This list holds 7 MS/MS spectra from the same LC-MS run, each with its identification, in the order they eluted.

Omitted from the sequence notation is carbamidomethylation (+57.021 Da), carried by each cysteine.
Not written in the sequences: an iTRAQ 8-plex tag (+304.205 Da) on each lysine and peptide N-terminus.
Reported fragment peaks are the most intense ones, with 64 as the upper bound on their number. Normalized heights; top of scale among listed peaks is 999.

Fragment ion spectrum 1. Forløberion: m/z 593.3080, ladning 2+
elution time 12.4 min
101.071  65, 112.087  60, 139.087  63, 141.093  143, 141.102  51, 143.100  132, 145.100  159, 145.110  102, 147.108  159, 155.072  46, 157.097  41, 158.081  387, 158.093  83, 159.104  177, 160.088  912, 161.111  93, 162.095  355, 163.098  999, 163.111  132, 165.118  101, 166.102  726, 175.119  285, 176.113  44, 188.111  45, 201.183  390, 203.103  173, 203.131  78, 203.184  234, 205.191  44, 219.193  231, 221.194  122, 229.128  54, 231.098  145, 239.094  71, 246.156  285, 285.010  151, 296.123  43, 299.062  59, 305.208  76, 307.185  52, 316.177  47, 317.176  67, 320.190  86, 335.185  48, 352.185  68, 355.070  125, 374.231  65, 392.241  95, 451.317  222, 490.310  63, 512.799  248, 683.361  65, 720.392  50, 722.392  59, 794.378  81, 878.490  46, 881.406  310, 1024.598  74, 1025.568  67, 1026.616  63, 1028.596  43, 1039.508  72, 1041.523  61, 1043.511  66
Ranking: {"SYQQEAR": 0.90}
Species: Microcystis aeruginosa
Peak identities:
101.071  65 = imm(Q), 112.087  60 = imm(R-NH3), 139.087  63 = ?, 141.093  143 = ?, 141.102  51 = ?, 143.100  132 = ?, 145.100  159 = ?, 145.110  102 = ?, 147.108  159 = ?, 155.072  46 = ?, 157.097  41 = ?, 158.081  387 = ?, 158.093  83 = y1-NH3+, 159.104  177 = ?, 160.088  912 = ?, 161.111  93 = ?, 162.095  355 = ?, 163.098  999 = ?, 163.111  132 = ?, 165.118  101 = ?, 166.102  726 = ?, 175.119  285 = y1+, 176.113  44 = ?, 188.111  45 = ?, 201.183  390 = ?, 203.103  173 = ?, 203.131  78 = ?, 203.184  234 = ?, 205.191  44 = ?, 219.193  231 = ?, 221.194  122 = ?, 229.128  54 = y2-NH3+, 231.098  145 = ?, 239.094  71 = ?, 246.156  285 = y2+, 285.010  151 = ?, 296.123  43 = ?, 299.062  59 = ?, 305.208  76 = ?, 307.185  52 = ?, 316.177  47 = ?, 317.176  67 = ?, 320.190  86 = ?, 335.185  48 = ?, 352.185  68 = ?, 355.070  125 = ?, 374.231  65 = ?, 392.241  95 = b1+, 451.317  222 = ?, 490.310  63 = ?, 512.799  248 = ?, 683.361  65 = b3+, 720.392  50 = ?, 722.392  59 = ?, 794.378  81 = y6+, 878.490  46 = ?, 881.406  310 = ?, 1024.598  74 = ?, 1025.568  67 = ?, 1026.616  63 = ?, 1028.596  43 = ?, 1039.508  72 = ?, 1041.523  61 = ?, 1043.511  66 = ?

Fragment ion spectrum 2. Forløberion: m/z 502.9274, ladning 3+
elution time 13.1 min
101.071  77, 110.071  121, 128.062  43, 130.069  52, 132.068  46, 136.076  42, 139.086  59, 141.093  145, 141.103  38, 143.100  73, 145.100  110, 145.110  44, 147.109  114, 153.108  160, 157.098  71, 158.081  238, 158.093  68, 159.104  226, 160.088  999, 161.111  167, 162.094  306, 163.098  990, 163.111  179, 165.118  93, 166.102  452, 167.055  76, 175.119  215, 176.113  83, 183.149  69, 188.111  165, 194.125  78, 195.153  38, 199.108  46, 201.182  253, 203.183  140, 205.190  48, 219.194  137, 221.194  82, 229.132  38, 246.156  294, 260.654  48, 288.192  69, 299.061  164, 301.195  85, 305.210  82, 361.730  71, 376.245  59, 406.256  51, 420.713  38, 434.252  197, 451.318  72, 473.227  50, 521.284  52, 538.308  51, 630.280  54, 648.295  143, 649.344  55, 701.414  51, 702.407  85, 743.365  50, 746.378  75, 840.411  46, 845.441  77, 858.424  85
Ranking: {"ESQPLSGEEAR": 0.99}
Species: Microcystis aeruginosa
Peak identities:
101.071  77 = imm(Q), 110.071  121 = ?, 128.062  43 = ?, 130.069  52 = ?, 132.068  46 = ?, 136.076  42 = ?, 139.086  59 = ?, 141.093  145 = ?, 141.103  38 = ?, 143.100  73 = ?, 145.100  110 = ?, 145.110  44 = ?, 147.109  114 = ?, 153.108  160 = ?, 157.098  71 = ?, 158.081  238 = ?, 158.093  68 = y1-NH3+, 159.104  226 = ?, 160.088  999 = ?, 161.111  167 = ?, 162.094  306 = ?, 163.098  990 = ?, 163.111  179 = ?, 165.118  93 = ?, 166.102  452 = ?, 167.055  76 = ?, 175.119  215 = y1+, 176.113  83 = ?, 183.149  69 = ?, 188.111  165 = ?, 194.125  78 = ?, 195.153  38 = ?, 199.108  46 = ?, 201.182  253 = ?, 203.183  140 = ?, 205.190  48 = ?, 219.194  137 = ?, 221.194  82 = ?, 229.132  38 = y2-NH3+, 246.156  294 = y2+, 260.654  48 = ?, 288.192  69 = ?, 299.061  164 = ?, 301.195  85 = ?, 305.210  82 = intact tag, 361.730  71 = ?, 376.245  59 = ?, 406.256  51 = a1+, 420.713  38 = y8-H2O++, 434.252  197 = b1+, 451.318  72 = ?, 473.227  50 = ?, 521.284  52 = b2+, 538.308  51 = ?, 630.280  54 = y6-H2O+, 648.295  143 = y6+, 649.344  55 = b3+, 701.414  51 = ?, 702.407  85 = ?, 743.365  50 = y7-H2O+, 746.378  75 = ?, 840.411  46 = y8-H2O+, 845.441  77 = ?, 858.424  85 = y8+

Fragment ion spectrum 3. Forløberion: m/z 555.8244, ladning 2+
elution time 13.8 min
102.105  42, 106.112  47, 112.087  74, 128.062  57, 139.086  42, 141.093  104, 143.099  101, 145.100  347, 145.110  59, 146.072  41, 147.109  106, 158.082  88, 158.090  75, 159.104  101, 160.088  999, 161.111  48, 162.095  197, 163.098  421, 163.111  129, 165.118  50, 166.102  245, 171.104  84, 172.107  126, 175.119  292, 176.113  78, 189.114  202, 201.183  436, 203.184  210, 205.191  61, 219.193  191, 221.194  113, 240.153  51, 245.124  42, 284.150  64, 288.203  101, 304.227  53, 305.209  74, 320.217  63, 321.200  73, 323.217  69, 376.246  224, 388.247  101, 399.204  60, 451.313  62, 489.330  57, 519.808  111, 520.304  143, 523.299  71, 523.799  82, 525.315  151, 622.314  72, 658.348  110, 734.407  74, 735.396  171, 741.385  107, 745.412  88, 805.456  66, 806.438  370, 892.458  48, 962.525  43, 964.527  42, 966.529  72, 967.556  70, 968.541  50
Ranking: {"AITTSASR": 0.90}
Species: Microcystis aeruginosa
Peak identities:
102.105  42 = ?, 106.112  47 = ?, 112.087  74 = imm(R-NH3), 128.062  57 = ?, 139.086  42 = ?, 141.093  104 = ?, 143.099  101 = ?, 145.100  347 = ?, 145.110  59 = ?, 146.072  41 = ?, 147.109  106 = ?, 158.082  88 = ?, 158.090  75 = y1-NH3+, 159.104  101 = ?, 160.088  999 = ?, 161.111  48 = ?, 162.095  197 = ?, 163.098  421 = ?, 163.111  129 = ?, 165.118  50 = ?, 166.102  245 = ?, 171.104  84 = ?, 172.107  126 = ?, 175.119  292 = y1+, 176.113  78 = ?, 189.114  202 = ?, 201.183  436 = ?, 203.184  210 = ?, 205.191  61 = ?, 219.193  191 = ?, 221.194  113 = ?, 240.153  51 = ?, 245.124  42 = y2-NH3+, 284.150  64 = ?, 288.203  101 = ?, 304.227  53 = ?, 305.209  74 = intact tag, 320.217  63 = ?, 321.200  73 = ?, 323.217  69 = ?, 376.246  224 = b1+, 388.247  101 = ?, 399.204  60 = ?, 451.313  62 = ?, 489.330  57 = b2+, 519.808  111 = ?, 520.304  143 = ?, 523.299  71 = ?, 523.799  82 = ?, 525.315  151 = ?, 622.314  72 = y6+, 658.348  110 = ?, 734.407  74 = ?, 735.396  171 = y7+, 741.385  107 = ?, 745.412  88 = ?, 805.456  66 = ?, 806.438  370 = ?, 892.458  48 = ?, 962.525  43 = ?, 964.527  42 = ?, 966.529  72 = ?, 967.556  70 = ?, 968.541  50 = ?

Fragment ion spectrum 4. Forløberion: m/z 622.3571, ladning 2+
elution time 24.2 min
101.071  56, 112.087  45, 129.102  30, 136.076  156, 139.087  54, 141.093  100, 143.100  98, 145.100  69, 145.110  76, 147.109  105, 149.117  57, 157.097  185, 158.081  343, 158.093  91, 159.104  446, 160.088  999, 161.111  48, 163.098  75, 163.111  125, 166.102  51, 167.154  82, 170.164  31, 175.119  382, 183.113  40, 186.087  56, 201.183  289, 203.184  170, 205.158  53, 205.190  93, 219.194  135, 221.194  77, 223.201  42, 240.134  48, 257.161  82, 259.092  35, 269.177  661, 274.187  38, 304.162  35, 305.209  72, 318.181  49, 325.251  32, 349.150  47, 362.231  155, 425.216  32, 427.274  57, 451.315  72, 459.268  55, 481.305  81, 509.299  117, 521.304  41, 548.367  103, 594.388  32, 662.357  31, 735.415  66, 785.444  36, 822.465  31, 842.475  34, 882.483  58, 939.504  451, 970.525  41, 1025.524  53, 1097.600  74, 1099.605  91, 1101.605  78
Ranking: {"GFLYGQVR": 0.99}
Species: Microcystis aeruginosa
Peak identities:
101.071  56 = imm(Q), 112.087  45 = imm(R-NH3), 129.102  30 = ?, 136.076  156 = imm(Y), 139.087  54 = ?, 141.093  100 = ?, 143.100  98 = ?, 145.100  69 = ?, 145.110  76 = ?, 147.109  105 = ?, 149.117  57 = ?, 157.097  185 = ?, 158.081  343 = ?, 158.093  91 = y1-NH3+, 159.104  446 = ?, 160.088  999 = ?, 161.111  48 = ?, 163.098  75 = ?, 163.111  125 = ?, 166.102  51 = ?, 167.154  82 = ?, 170.164  31 = ?, 175.119  382 = y1+, 183.113  40 = ?, 186.087  56 = ?, 201.183  289 = ?, 203.184  170 = ?, 205.158  53 = ?, 205.190  93 = ?, 219.194  135 = ?, 221.194  77 = ?, 223.201  42 = ?, 240.134  48 = ?, 257.161  82 = y2-NH3+, 259.092  35 = ?, 269.177  661 = ?, 274.187  38 = y2+, 304.162  35 = ?, 305.209  72 = ?, 318.181  49 = ?, 325.251  32 = ?, 349.150  47 = ?, 362.231  155 = b1+, 425.216  32 = ?, 427.274  57 = ?, 451.315  72 = ?, 459.268  55 = y4+, 481.305  81 = a2+, 509.299  117 = b2+, 521.304  41 = ?, 548.367  103 = ?, 594.388  32 = a3+, 662.357  31 = ?, 735.415  66 = y6+, 785.444  36 = b4+, 822.465  31 = ?, 842.475  34 = b5+, 882.483  58 = y7+, 939.504  451 = ?, 970.525  41 = b6+, 1025.524  53 = ?, 1097.600  74 = ?, 1099.605  91 = ?, 1101.605  78 = ?

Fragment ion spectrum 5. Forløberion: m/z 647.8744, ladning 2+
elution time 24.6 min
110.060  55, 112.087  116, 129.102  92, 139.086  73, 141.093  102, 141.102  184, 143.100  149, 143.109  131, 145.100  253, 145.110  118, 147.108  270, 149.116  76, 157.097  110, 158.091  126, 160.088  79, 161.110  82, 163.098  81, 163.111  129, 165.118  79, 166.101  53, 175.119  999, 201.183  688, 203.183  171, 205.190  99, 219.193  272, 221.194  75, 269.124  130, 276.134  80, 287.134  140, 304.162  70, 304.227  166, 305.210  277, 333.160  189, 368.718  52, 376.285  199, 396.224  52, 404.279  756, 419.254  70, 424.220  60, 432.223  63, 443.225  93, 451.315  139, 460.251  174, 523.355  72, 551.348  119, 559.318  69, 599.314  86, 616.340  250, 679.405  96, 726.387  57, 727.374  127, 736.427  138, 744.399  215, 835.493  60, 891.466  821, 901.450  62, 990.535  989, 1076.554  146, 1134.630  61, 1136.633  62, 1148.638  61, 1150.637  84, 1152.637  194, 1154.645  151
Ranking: {"VFQGVGVER": 0.99}
Species: Microcystis aeruginosa
Peak identities:
110.060  55 = ?, 112.087  116 = imm(R-NH3), 129.102  92 = int(GV-CO), 139.086  73 = ?, 141.093  102 = ?, 141.102  184 = ?, 143.100  149 = ?, 143.109  131 = ?, 145.100  253 = ?, 145.110  118 = ?, 147.108  270 = ?, 149.116  76 = ?, 157.097  110 = int(GV), 158.091  126 = y1-NH3+, 160.088  79 = ?, 161.110  82 = ?, 163.098  81 = ?, 163.111  129 = ?, 165.118  79 = ?, 166.101  53 = ?, 175.119  999 = y1+, 201.183  688 = ?, 203.183  171 = ?, 205.190  99 = ?, 219.193  272 = ?, 221.194  75 = ?, 269.124  130 = ?, 276.134  80 = int(FQ), 287.134  140 = y2-NH3+, 304.162  70 = y2+, 304.227  166 = ?, 305.210  277 = intact tag, 333.160  189 = ?, 368.718  52 = ?, 376.285  199 = a1+, 396.224  52 = ?, 404.279  756 = b1+, 419.254  70 = ?, 424.220  60 = ?, 432.223  63 = int(FQGV), 443.225  93 = y4-NH3+, 451.315  139 = ?, 460.251  174 = y4+, 523.355  72 = a2+, 551.348  119 = b2+, 559.318  69 = y5+, 599.314  86 = y6-NH3+, 616.340  250 = y6+, 679.405  96 = b3+, 726.387  57 = y7-H2O+, 727.374  127 = y7-NH3+, 736.427  138 = b4+, 744.399  215 = y7+, 835.493  60 = b5+, 891.466  821 = y8+, 901.450  62 = ?, 990.535  989 = ?, 1076.554  146 = ?, 1134.630  61 = ?, 1136.633  62 = ?, 1148.638  61 = ?, 1150.637  84 = ?, 1152.637  194 = ?, 1154.645  151 = ?

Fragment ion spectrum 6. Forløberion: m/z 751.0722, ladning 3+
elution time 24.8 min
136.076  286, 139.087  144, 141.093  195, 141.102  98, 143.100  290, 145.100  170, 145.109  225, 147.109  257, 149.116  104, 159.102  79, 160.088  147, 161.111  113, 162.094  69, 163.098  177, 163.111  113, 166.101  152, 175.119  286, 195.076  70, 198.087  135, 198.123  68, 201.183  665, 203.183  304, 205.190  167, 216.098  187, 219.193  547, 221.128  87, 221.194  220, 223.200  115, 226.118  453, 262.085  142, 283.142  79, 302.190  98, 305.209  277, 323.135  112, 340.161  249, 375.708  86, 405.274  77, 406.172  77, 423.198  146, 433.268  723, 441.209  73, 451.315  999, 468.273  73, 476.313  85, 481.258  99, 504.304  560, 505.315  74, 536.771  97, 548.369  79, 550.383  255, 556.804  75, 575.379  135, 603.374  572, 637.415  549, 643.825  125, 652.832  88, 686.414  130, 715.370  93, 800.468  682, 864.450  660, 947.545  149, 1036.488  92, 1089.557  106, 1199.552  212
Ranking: {"QAVM[Oxidation]NPQNTFYSVK": 0.99}
Species: Microcystis aeruginosa
Peak identities:
136.076  286 = imm(Y), 139.087  144 = ?, 141.093  195 = ?, 141.102  98 = ?, 143.100  290 = ?, 145.100  170 = ?, 145.109  225 = ?, 147.109  257 = ?, 149.116  104 = ?, 159.102  79 = ?, 160.088  147 = ?, 161.111  113 = ?, 162.094  69 = ?, 163.098  177 = ?, 163.111  113 = ?, 166.101  152 = ?, 175.119  286 = ?, 195.076  70 = ?, 198.087  135 = int(NT-H2O), 198.123  68 = int(PQ-CO), 201.183  665 = ?, 203.183  304 = ?, 205.190  167 = ?, 216.098  187 = int(NT), 219.193  547 = ?, 221.128  87 = ?, 221.194  220 = ?, 223.200  115 = ?, 226.118  453 = int(PQ), 262.085  142 = int(M[Oxidation]N), 283.142  79 = ?, 302.190  98 = ?, 305.209  277 = intact tag, 323.135  112 = ?, 340.161  249 = int(NPQ), 375.708  86 = ?, 405.274  77 = a1+, 406.172  77 = ?, 423.198  146 = ?, 433.268  723 = b1+, 441.209  73 = int(PQNT), 451.315  999 = y1+, 468.273  73 = ?, 476.313  85 = a2+, 481.258  99 = ?, 504.304  560 = b2+, 505.315  74 = ?, 536.771  97 = ?, 548.369  79 = ?, 550.383  255 = y2+, 556.804  75 = ?, 575.379  135 = a3+, 603.374  572 = b3+, 637.415  549 = y3+, 643.825  125 = ?, 652.832  88 = ?, 686.414  130 = ?, 715.370  93 = ?, 800.468  682 = ?, 864.450  660 = b5+, 947.545  149 = y5+, 1036.488  92 = ?, 1089.557  106 = b7+, 1199.552  212 = ?

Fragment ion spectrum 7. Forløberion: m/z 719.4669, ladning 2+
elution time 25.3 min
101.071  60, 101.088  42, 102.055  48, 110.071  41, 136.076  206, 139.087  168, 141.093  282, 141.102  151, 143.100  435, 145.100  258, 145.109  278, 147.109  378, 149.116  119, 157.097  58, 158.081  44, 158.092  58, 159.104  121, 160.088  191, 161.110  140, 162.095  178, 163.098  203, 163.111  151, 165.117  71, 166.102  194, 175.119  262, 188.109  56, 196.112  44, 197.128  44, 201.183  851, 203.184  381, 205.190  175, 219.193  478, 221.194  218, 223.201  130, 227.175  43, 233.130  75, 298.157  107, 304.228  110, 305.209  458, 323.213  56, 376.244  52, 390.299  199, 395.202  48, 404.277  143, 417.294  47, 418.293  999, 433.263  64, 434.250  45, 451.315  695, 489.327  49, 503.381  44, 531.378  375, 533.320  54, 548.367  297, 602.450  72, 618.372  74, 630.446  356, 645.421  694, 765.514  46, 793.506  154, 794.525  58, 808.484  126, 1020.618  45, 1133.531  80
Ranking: {"IIVYPPK": 0.98}
Species: Microcystis aeruginosa
Peak identities:
101.071  60 = ?, 101.088  42 = ?, 102.055  48 = ?, 110.071  41 = ?, 136.076  206 = imm(Y), 139.087  168 = ?, 141.093  282 = ?, 141.102  151 = ?, 143.100  435 = ?, 145.100  258 = ?, 145.109  278 = ?, 147.109  378 = ?, 149.116  119 = ?, 157.097  58 = ?, 158.081  44 = ?, 158.092  58 = ?, 159.104  121 = ?, 160.088  191 = ?, 161.110  140 = ?, 162.095  178 = ?, 163.098  203 = ?, 163.111  151 = ?, 165.117  71 = ?, 166.102  194 = ?, 175.119  262 = ?, 188.109  56 = ?, 196.112  44 = ?, 197.128  44 = ?, 201.183  851 = ?, 203.184  381 = ?, 205.190  175 = ?, 219.193  478 = ?, 221.194  218 = ?, 223.201  130 = ?, 227.175  43 = ?, 233.130  75 = ?, 298.157  107 = ?, 304.228  110 = ?, 305.209  458 = intact tag, 323.213  56 = ?, 376.244  52 = ?, 390.299  199 = a1+, 395.202  48 = ?, 404.277  143 = ?, 417.294  47 = ?, 418.293  999 = b1+, 433.263  64 = ?, 434.250  45 = ?, 451.315  695 = y1+, 489.327  49 = ?, 503.381  44 = a2+, 531.378  375 = b2+, 533.320  54 = ?, 548.367  297 = y2+, 602.450  72 = a3+, 618.372  74 = ?, 630.446  356 = b3+, 645.421  694 = y3+, 765.514  46 = a4+, 793.506  154 = b4+, 794.525  58 = ?, 808.484  126 = y4+, 1020.618  45 = ?, 1133.531  80 = ?

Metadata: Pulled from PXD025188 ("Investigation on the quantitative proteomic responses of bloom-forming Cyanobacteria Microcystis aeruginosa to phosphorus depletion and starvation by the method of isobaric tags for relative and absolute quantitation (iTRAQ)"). Source organism: Microcystis aeruginosa. Sample details: strain: FACHB-905; material: cells; medium: BG-11 with varied phosphorus; time: 7 days; mixed conditions: phosphorus 5.4 mg/L (2 replicates), 0.054 mg/L (3 replicates), 0 mg/L (3 replicates); fraction: SCX fraction 5. The digestion used trypsin. Setup: Q Exactive HF, HCD.